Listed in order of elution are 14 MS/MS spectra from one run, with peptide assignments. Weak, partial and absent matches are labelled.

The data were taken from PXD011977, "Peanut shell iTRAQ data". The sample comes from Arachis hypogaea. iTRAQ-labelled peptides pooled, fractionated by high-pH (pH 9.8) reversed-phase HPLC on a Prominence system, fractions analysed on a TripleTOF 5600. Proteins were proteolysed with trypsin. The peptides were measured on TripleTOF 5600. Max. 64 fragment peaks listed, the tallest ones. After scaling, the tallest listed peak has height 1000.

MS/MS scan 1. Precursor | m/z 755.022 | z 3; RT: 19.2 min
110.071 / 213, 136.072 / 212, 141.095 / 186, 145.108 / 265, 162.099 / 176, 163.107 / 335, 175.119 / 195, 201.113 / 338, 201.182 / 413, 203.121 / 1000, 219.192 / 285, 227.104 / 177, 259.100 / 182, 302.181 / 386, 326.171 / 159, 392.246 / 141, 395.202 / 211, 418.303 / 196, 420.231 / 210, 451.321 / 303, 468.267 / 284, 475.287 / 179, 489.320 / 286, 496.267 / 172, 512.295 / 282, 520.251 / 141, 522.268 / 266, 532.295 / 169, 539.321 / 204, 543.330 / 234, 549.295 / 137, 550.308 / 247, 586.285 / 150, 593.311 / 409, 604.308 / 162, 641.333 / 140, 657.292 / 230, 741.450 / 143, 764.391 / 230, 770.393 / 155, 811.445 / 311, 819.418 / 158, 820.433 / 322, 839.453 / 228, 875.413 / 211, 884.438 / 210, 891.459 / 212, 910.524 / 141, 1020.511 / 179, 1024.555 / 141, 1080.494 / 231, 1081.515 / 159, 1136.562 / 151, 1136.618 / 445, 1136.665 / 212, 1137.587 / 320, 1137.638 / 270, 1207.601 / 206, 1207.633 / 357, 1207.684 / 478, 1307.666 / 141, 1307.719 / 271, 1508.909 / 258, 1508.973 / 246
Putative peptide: (+304.21)-STGVDGSGDVEANLATM(+15.99)YR (prob. 90%)
Formula: C86[13C]7H151N26[15N]O36S
Intensity explained: 16%
Bond coverage: 7 of 18
Labelled peaks: 175.119 -> y1, 392.246 -> b1, 475.287 -> b2-H2O, 522.268 -> y4-CH4SO, 532.295 -> b3-H2O, 550.308 -> b3, 657.292 -> y5, 770.393 -> y6, 820.433 -> y7-CH4SO, 884.438 -> y7, 1020.511 -> y9-CH4SO, 1080.494 -> b9

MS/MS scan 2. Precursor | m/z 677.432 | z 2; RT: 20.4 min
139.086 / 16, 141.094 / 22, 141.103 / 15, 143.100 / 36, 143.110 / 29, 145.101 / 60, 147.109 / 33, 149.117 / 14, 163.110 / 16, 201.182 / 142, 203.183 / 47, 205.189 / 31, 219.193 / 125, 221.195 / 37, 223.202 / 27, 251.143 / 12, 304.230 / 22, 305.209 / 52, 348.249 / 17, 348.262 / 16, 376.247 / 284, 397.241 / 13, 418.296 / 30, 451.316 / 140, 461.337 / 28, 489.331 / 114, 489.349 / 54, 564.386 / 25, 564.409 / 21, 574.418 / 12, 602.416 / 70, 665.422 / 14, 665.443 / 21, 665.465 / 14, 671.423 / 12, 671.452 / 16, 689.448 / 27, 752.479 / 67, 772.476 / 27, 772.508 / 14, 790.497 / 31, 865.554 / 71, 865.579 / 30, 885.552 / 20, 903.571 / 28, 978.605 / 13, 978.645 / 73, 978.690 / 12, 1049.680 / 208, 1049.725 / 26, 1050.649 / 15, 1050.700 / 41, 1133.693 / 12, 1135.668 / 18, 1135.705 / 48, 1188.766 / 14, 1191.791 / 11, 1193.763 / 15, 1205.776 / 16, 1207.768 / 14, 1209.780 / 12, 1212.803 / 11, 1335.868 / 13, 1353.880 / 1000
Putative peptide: (+304.21)-AILSTIK(+304.21) (prob. 99%)
Formula: C48[13C]14H112N14[15N]2O16
Intensity explained: 59%
Bond coverage: 6 of 6
Labelled peaks: 305.209 -> cleaved tag, 348.249 -> a1, 376.247 -> b1, 451.316 -> y1, 461.337 -> a2, 489.331 -> b2, 574.418 -> a3, 602.416 -> b3, 665.443 -> y3, 689.448 -> b4, 752.479 -> y4, 772.476 -> b5-H2O, 790.497 -> b5, 865.554 -> y5, 903.571 -> b6, 978.645 -> y6, 1353.880 -> parent

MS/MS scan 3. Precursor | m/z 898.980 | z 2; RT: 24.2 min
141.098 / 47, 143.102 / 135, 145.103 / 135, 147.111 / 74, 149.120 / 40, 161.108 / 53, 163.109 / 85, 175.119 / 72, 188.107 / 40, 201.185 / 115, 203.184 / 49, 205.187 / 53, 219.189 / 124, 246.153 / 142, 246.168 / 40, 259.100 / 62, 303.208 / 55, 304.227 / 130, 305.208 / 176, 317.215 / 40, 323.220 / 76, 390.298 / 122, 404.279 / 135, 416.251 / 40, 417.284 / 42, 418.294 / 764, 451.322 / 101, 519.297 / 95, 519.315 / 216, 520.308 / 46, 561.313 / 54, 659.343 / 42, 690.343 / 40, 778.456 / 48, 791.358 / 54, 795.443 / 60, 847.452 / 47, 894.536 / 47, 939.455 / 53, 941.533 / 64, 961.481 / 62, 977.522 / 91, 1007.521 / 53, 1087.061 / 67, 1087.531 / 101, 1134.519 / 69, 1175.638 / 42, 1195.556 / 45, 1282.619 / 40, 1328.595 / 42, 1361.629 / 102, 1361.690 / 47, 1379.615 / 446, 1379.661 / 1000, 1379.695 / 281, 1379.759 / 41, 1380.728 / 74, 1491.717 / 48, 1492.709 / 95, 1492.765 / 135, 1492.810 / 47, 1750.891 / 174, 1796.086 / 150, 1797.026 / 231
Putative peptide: (+304.21)-IPSFSGLNQSTDAR (prob. 99%)
Formula: C70[13C]7H125N22[15N]O26
Intensity explained: 33%
Bond coverage: 7 of 13
Labelled peaks: 175.119 -> y1, 246.153 -> y2, 390.298 -> a1, 418.294 -> b1, 690.343 -> y13++, 791.358 -> y7, 961.481 -> y9, 1195.556 -> y11, 1282.619 -> y12, 1361.629 -> y13-H2O, 1379.661 -> y13

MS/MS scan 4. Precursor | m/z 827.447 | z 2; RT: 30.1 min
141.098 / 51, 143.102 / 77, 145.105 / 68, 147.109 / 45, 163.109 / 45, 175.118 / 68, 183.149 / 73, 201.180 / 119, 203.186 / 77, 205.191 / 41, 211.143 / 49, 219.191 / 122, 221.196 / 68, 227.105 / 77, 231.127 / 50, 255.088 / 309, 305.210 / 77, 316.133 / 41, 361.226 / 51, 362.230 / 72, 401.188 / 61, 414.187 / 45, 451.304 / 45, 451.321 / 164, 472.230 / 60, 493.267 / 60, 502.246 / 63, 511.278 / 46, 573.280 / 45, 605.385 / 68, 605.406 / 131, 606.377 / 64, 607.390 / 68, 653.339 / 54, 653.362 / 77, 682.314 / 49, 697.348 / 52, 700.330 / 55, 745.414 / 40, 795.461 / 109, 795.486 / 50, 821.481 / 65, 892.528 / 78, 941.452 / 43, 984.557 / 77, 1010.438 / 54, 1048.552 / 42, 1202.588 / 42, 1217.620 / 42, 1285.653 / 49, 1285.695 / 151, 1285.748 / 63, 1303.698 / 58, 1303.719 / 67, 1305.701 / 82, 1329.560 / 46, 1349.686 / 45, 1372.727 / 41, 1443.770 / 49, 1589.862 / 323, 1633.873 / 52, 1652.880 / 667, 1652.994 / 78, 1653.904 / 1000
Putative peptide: (+304.21)-GMIGM(+15.99)VSIGDVVR (prob. 90%)
Formula: C63[13C]7H124N19[15N]O21S2
Intensity explained: 6%
Bond coverage: 5 of 12
Labelled peaks: 175.118 -> y1, 305.210 -> cleaved tag, 362.230 -> b1, 493.267 -> b2, 745.414 -> y7, 1048.552 -> y10

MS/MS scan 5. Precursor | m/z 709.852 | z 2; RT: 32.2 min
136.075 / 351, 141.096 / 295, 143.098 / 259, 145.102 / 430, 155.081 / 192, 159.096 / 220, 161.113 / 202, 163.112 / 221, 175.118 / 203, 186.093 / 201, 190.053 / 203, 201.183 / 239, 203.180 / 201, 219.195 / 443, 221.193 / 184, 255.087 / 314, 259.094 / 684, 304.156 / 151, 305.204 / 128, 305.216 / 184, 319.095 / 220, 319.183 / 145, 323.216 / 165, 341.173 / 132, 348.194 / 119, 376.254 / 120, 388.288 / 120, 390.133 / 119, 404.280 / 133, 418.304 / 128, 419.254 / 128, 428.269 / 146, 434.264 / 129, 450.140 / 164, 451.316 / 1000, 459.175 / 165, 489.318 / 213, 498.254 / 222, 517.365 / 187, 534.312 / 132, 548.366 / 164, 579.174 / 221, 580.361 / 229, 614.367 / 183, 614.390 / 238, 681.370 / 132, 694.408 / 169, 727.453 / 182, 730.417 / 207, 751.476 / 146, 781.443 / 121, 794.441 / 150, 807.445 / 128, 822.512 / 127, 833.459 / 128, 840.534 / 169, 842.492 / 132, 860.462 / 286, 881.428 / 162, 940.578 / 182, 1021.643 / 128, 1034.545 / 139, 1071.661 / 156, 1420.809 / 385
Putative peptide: (+42.01)-M(+15.99)EMELIYK(+304.21) (prob. 99%)
Formula: C56[13C]7H103N12[15N]O19S2
Intensity explained: 21%
Bond coverage: 7 of 7
Labelled peaks: 136.075 -> imm Y, 190.053 -> b1, 319.095 -> b2, 390.133 -> int. EME, 450.140 -> b3, 451.316 -> y1, 579.174 -> b4, 614.390 -> y2, 727.453 -> y3, 840.534 -> y4

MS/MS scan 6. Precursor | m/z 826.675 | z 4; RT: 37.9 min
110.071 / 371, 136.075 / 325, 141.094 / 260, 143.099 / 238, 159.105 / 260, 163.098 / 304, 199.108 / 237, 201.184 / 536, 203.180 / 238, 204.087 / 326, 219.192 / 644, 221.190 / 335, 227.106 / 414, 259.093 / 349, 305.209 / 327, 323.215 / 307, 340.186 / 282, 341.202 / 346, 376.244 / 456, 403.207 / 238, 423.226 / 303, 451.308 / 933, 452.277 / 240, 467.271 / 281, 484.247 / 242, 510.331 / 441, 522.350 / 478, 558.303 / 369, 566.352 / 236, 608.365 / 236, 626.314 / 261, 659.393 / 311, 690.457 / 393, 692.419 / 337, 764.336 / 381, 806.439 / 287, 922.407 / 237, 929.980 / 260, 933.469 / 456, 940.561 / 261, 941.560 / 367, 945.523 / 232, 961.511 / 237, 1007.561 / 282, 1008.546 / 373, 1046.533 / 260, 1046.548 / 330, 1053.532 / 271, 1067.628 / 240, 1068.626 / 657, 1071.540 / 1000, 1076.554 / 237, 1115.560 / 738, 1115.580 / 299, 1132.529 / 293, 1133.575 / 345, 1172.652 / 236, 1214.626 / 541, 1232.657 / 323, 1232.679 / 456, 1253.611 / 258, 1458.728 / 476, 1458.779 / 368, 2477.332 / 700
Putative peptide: (+304.21)-AYHEQLSVPEITNAVFEPSSM(+15.99)MAK(+304.21) (prob. 45%) / (+304.21)-AYHEQLSVPEITNAVFEPSSMM(+15.99)AK(+304.21) (prob. 45%)
Positional isomers that this scan does not fully resolve.
Labelled peaks, taking the likeliest candidate: 110.071 -> imm H, 136.075 -> imm Y, 305.209 -> cleaved tag, 340.186 -> int. PEI, 376.244 -> b1, 403.207 -> b4++, 451.308 -> y1, 522.350 -> y2, 933.469 -> b5, 1046.548 -> b6, 1053.532 -> y7-H2O, 1071.540 -> y7, 1115.580 -> b7-H2O, 1133.575 -> b7, 1214.626 -> b8-H2O, 1232.657 -> b8, 1458.728 -> b10

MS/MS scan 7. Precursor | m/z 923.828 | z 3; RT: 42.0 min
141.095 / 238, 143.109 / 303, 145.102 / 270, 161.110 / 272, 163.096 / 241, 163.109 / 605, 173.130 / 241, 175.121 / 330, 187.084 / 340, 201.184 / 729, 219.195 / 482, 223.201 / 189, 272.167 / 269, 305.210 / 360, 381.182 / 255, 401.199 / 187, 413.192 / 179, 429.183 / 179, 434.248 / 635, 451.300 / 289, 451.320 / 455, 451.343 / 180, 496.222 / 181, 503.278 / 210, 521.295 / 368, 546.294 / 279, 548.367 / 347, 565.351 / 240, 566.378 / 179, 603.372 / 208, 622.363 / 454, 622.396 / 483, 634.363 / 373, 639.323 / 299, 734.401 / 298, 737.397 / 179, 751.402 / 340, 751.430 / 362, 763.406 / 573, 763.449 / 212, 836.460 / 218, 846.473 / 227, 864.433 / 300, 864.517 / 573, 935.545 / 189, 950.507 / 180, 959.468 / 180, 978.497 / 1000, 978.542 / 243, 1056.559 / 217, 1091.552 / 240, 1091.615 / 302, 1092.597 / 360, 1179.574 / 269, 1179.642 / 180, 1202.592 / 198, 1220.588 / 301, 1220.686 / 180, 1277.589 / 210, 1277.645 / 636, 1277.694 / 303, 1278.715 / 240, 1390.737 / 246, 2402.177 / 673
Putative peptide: (+304.21)-ESLETNLEGLTVDEALEGNK(+304.21) (prob. 50%) / (+304.21)-ESLETNLEGLTVDEAIEGNK(+304.21) (prob. 50%)
These differ only by I and L, which have the same mass.
Labelled peaks, taking the likeliest candidate: 305.210 -> cleaved tag, 401.199 -> int. EGLT, 434.248 -> b1, 451.320 -> y1, 503.278 -> b2-H2O, 521.295 -> b2, 565.351 -> y2, 634.363 -> b3, 734.401 -> y4-NH3, 751.430 -> y4, 763.406 -> b4, 864.517 -> y5, 935.545 -> y6, 950.507 -> a6, 978.497 -> b6, 1277.645 -> b9, 1390.737 -> b10

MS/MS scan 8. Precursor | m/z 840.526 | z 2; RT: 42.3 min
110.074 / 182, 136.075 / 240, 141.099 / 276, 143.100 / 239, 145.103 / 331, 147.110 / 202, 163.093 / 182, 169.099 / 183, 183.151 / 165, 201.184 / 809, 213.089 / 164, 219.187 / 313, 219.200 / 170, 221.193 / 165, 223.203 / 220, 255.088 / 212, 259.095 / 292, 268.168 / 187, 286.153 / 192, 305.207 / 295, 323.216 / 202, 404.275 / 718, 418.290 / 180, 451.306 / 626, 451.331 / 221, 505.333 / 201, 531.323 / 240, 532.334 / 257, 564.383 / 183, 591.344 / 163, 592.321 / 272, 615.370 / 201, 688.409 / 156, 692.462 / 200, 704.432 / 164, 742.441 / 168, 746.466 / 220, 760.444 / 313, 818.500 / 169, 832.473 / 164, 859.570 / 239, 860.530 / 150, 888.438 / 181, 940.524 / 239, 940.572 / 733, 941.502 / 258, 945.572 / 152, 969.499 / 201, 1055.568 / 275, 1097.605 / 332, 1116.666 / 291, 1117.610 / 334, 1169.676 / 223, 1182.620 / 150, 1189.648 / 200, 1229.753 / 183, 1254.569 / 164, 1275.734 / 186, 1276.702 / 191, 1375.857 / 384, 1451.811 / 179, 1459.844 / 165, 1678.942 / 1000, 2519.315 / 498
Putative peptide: (+304.21)-VQTLLQEIK(+304.21) (prob. 90%)
Formula: C62[13C]14H134N18[15N]2O21
Intensity explained: 12%
Bond coverage: 6 of 8
Labelled peaks: 404.275 -> b1, 532.334 -> b2, 615.370 -> b3-H2O, 746.466 -> b4, 859.570 -> b5, 1116.666 -> b7, 1229.753 -> b8

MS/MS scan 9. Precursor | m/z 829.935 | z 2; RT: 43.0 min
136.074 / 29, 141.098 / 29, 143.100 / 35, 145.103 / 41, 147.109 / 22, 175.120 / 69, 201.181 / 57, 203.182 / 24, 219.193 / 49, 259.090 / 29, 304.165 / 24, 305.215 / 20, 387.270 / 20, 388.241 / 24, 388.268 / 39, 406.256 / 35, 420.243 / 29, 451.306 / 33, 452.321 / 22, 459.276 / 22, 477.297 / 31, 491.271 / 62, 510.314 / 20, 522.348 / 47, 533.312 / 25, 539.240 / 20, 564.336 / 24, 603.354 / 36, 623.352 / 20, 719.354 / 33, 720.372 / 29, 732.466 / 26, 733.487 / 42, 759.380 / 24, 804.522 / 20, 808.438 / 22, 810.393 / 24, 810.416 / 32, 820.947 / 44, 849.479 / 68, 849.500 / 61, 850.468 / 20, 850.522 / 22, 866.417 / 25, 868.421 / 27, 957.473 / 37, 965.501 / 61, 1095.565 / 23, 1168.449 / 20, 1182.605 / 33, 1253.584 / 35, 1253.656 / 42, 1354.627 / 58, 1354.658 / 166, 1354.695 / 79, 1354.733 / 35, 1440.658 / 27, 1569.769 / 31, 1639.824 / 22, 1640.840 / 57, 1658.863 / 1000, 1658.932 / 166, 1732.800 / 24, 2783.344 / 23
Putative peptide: (+304.21)-TASMDFVSELVR (prob. 90%)
Formula: C65[13C]7H119N18[15N]O23S
Intensity explained: 14%
Bond coverage: 8 of 11
Labelled peaks: 175.120 -> y1, 305.215 -> cleaved tag, 387.270 -> y3, 406.256 -> b1, 477.297 -> b2, 564.336 -> b3, 603.354 -> y5, 810.393 -> b5, 820.947 -> parent-H2O++, 849.479 -> y7, 957.473 -> b6, 1095.565 -> y9, 1182.605 -> y10

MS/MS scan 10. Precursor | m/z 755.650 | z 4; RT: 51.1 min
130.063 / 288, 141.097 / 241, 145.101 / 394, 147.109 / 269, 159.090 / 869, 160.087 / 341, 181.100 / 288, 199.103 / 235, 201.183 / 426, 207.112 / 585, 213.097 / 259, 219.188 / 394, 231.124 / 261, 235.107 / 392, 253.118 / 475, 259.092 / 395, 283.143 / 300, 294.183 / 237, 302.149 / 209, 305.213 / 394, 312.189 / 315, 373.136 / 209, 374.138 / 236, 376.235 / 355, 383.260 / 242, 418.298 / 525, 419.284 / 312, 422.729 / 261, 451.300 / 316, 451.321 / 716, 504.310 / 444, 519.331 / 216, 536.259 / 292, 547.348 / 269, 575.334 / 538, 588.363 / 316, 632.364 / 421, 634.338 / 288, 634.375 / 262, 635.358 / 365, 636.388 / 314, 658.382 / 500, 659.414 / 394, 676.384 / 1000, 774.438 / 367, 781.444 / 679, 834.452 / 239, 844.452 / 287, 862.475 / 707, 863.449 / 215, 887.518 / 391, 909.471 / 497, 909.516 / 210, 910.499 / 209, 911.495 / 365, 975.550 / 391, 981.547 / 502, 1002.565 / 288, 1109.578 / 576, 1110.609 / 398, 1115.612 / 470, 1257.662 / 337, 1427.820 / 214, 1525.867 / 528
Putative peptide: (+304.21)-AAGATWIQFDEPTLVLDLDAHK(+304.21) (prob. 99%)
Formula: C124[13C]14H215N33[15N]2O40
Intensity explained: 35%
Bond coverage: 11 of 21
Labelled peaks: 159.090 -> imm W, 305.213 -> cleaved tag, 312.189 -> int. PTL, 451.321 -> y1, 504.310 -> b3, 547.348 -> a4, 575.334 -> b4, 658.382 -> b5-H2O, 659.414 -> y3, 676.384 -> b5, 774.438 -> y4, 844.452 -> b6-H2O, 862.475 -> b6, 887.518 -> y5, 975.550 -> b7, 1002.565 -> y6, 1525.867 -> y11

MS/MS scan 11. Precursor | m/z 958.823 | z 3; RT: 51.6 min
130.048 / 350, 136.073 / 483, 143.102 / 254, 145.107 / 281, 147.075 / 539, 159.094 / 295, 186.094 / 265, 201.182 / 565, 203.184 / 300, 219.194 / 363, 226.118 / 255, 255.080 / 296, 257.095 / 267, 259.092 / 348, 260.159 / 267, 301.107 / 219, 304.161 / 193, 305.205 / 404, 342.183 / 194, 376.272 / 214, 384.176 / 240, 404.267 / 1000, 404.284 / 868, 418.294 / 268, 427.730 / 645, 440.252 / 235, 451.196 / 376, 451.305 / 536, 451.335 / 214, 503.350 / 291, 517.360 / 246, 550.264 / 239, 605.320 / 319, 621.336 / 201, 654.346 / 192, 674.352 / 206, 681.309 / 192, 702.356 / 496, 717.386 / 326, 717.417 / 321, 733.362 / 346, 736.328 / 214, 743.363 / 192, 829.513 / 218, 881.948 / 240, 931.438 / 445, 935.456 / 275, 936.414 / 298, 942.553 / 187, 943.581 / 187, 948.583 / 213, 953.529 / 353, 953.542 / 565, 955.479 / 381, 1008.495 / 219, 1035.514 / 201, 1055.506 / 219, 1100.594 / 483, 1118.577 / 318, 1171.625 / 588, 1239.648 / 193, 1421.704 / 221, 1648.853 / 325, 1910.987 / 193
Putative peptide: (+304.21)-VPSEHVFAYSVQNFIQGDEYIQ (prob. 99%)
Formula: C125[13C]7H192N31[15N]O40
Intensity explained: 31%
Bond coverage: 12 of 21
Labelled peaks: 130.048 -> y1-NH3, 136.073 -> imm Y, 147.075 -> y1, 260.159 -> y2, 404.284 -> b1, 427.730 -> b5++, 702.356 -> b10-H2O++, 717.417 -> b4, 881.948 -> b13++, 953.529 -> b6, 955.479 -> b14++, 1100.594 -> b7, 1171.625 -> b8, 1421.704 -> b10, 1648.853 -> b12

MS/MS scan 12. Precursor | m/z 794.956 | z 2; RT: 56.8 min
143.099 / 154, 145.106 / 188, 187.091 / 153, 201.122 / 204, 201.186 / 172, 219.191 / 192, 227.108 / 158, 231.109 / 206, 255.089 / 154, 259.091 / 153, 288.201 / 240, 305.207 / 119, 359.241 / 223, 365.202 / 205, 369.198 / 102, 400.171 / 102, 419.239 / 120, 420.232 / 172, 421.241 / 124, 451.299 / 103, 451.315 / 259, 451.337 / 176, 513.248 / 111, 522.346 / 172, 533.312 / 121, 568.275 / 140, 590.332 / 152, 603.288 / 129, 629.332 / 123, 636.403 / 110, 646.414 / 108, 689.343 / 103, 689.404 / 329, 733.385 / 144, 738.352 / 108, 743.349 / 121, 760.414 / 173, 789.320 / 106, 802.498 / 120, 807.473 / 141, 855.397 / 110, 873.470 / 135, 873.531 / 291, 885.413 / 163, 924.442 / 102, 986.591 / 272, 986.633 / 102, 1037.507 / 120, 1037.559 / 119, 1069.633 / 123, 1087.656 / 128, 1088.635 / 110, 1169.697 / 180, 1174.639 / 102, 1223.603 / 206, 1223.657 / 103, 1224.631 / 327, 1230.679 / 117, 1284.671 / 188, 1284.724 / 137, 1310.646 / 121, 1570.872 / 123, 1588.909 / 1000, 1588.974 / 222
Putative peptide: (+304.21)-DLINILEDAIR (prob. 90%)
Formula: C63[13C]7H121N18[15N]O22
Intensity explained: 15%
Bond coverage: 6 of 10
Labelled peaks: 288.201 -> y2, 359.241 -> y3, 420.232 -> b1, 646.414 -> b3, 873.531 -> b5, 986.633 -> b6, 1169.697 -> y10, 1230.679 -> b8, 1284.724 -> b9-NH3

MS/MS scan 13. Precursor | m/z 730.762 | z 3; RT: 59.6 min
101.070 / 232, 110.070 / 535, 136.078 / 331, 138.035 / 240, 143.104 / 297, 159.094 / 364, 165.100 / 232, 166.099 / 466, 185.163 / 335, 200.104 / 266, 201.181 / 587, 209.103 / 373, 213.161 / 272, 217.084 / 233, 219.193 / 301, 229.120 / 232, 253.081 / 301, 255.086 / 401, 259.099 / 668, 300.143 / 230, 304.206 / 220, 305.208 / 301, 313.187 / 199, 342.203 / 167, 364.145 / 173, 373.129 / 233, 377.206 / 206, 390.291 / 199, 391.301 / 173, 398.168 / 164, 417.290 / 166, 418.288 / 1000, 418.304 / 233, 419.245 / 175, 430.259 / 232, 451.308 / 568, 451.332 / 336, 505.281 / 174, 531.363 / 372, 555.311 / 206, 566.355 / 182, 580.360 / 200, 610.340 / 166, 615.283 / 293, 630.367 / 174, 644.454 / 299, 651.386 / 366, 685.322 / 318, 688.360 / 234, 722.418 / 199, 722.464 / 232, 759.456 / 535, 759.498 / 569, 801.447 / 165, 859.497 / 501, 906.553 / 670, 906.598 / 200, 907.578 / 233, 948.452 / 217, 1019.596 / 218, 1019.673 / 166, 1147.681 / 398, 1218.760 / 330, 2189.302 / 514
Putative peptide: (+304.21)-LILDFIQAIHAAEK(+304.21) (prob. 99%)
Formula: C88[13C]14H168N24[15N]2O26
Intensity explained: 25%
Bond coverage: 9 of 13
Labelled peaks: 101.070 -> imm Q, 110.070 -> imm H, 313.187 -> int. IQA, 342.203 -> int. ILD, 418.304 -> b1, 430.259 -> y5++, 580.360 -> y2, 644.454 -> b3, 651.386 -> y3, 759.498 -> b4, 859.497 -> y5, 906.553 -> b5, 1147.681 -> b7, 1218.760 -> b8

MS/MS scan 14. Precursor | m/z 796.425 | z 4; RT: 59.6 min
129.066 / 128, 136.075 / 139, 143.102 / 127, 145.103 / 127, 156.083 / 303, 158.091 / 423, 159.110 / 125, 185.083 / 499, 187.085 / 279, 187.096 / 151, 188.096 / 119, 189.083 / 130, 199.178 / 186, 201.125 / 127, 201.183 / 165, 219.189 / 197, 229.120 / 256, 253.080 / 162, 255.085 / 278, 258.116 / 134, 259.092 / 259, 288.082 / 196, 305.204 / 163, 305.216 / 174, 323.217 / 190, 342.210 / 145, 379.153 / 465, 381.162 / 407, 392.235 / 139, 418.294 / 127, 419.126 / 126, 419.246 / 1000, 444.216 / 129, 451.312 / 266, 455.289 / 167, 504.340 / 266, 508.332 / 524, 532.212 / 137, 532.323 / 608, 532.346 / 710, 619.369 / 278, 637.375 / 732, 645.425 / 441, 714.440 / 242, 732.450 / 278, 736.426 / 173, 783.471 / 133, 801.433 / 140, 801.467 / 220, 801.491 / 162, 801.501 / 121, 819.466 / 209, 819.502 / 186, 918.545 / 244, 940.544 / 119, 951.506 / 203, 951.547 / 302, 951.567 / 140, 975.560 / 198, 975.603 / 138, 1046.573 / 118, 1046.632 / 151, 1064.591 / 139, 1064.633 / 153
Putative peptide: (+304.21)-NILSSVGAEADDGMIDLLLSQVEGK(+304.21) (prob. 99%)
Formula: C123[13C]14H232N34[15N]2O47S
Intensity explained: 35%
Bond coverage: 12 of 24
Labelled peaks: 288.082 -> int. DDG, 451.312 -> y1, 504.340 -> a2, 508.332 -> y2, 532.346 -> b2, 619.369 -> y3-H2O, 637.375 -> y3, 645.425 -> b3, 714.440 -> b4-H2O, 732.450 -> b4, 801.467 -> b5-H2O, 819.502 -> b5, 918.545 -> b6, 951.547 -> y6, 975.560 -> b7, 1046.632 -> b8, 1064.633 -> y7